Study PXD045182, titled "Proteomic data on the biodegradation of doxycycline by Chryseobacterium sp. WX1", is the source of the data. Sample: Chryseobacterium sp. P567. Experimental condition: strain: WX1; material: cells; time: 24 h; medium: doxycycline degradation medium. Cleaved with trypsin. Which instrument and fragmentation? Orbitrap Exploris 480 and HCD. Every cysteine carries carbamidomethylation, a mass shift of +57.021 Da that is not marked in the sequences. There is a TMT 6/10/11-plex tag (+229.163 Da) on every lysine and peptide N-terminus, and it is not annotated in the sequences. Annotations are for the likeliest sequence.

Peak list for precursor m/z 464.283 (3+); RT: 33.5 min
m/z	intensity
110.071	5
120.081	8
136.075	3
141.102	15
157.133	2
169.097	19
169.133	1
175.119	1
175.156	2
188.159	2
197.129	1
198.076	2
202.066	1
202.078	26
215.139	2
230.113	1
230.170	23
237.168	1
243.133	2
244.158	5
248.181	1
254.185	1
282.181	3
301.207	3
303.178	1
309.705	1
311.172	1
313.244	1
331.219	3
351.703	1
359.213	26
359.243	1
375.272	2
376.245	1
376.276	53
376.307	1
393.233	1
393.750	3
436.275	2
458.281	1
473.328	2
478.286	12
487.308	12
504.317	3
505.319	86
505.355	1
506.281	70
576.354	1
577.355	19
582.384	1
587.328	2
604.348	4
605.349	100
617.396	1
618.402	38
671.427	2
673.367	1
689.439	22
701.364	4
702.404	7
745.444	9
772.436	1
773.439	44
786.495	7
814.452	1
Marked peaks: 376.28 -> y1 +K, 505.32 -> y2 +E, 618.40 -> y3 +I, 309.71 -> y3++, 689.44 -> y4 +A, 786.50 -> y5 +P, 393.75 -> y5++, 359.21 -> b1 +E, 506.28 -> b2 +F, 605.35 -> b3 +V, 702.40 -> b4 +P, 773.44 -> b5 +A, 487.31 -> y2-H2O, 244.16 -> y2-H2O++, 671.43 -> y4-H2O, 331.22 -> a1, 478.29 -> a2, 577.36 -> a3, 745.44 -> a5, 458.28 -> prec-H2O+++, 141.10 -> internal PA-CO, 169.10 -> internal PA, 169.13 -> internal VP-CO, 197.13 -> internal VP, 215.14 -> internal IE-CO, 243.13 -> internal IE, 282.18 -> internal PAI, 120.08 -> immonium F, 230.17 -> whole tag
Match: EFVPAIEK
Confidence: 99%
PTMs: only the fixed ones | Monoisotopic mass: 1389.8273 Da | Bond coverage: 7 of 7 | From protein: Elongation factor G (fusA, A0A1Z3W7D5) | Neutral mass: 1389.827 Da